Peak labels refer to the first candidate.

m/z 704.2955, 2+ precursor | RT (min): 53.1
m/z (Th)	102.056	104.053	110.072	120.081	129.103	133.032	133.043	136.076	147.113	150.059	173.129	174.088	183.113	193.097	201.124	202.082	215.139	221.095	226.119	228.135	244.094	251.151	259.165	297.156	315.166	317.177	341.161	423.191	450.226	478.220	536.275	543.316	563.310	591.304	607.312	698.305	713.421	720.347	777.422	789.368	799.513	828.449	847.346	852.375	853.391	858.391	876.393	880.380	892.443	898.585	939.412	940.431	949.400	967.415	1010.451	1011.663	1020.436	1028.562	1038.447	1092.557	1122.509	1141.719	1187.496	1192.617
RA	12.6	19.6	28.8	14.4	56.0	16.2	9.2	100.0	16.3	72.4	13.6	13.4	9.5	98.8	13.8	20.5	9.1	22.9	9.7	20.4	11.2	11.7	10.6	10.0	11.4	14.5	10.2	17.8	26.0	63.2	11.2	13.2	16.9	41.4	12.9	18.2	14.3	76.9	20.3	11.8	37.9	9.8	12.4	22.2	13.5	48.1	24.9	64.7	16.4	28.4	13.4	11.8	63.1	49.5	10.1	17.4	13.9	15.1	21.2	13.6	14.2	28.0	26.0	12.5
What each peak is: 102.056 [imm E], 104.053 [imm M], 110.072 [imm H], 133.043 [imm C(cam)], 136.076 [imm Y], 150.059 [y1], 193.097 [a2], 221.095 [b2], 341.161 [internal PGW], 478.220 [internal PGWH], 591.304 [internal PGWHI], 698.305 [b6], 720.347 [internal PGWHIE], 847.346 [y7], 940.431 [b8], 1187.496 [b10]
Sequences that fit:
1) GYPGWHIEC(cam)SAM, 80%
2) anything else, 20%
Measured neutral mass: 1406.576 Da

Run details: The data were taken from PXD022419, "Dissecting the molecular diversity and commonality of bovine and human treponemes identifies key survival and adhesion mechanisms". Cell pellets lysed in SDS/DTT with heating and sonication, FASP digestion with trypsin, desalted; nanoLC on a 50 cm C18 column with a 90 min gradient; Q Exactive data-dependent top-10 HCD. Experimental condition: organism: Treponema phagedenis; material: cell pellet. The digest was prepared with trypsin. The data come from Q Exactive.